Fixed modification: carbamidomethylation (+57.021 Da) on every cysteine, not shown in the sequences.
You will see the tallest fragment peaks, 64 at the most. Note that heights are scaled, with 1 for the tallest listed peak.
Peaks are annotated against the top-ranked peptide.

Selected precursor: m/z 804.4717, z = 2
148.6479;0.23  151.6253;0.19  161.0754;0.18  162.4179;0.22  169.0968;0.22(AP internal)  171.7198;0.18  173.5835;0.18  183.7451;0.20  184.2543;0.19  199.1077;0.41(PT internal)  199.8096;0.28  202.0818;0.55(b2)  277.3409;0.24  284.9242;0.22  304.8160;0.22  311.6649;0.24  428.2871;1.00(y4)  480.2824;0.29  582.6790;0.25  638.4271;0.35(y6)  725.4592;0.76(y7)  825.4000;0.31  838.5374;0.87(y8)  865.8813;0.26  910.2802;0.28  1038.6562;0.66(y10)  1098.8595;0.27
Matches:
- SNAPTVSIISPLPALK (confidence 0.90)
Elemental formula: C73H126N18O22
Calculated mass: 1606.9294 Da
Matched intensity: 52%
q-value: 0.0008
From protein: Carbohydrate binding module family 6 protein (Fjoh_3324, A5FEN6)
Residues: 457-472
Species: Flavobacterium johnsoniae

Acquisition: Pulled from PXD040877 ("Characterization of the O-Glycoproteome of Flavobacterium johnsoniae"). The origin of the sample is Flavobacterium johnsoniae UW101. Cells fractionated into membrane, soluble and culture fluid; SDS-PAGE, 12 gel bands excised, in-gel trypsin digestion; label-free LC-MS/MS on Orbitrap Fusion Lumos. Enzymatic digestion was performed using trypsin. Instrument of acquisition: Orbitrap Fusion Lumos.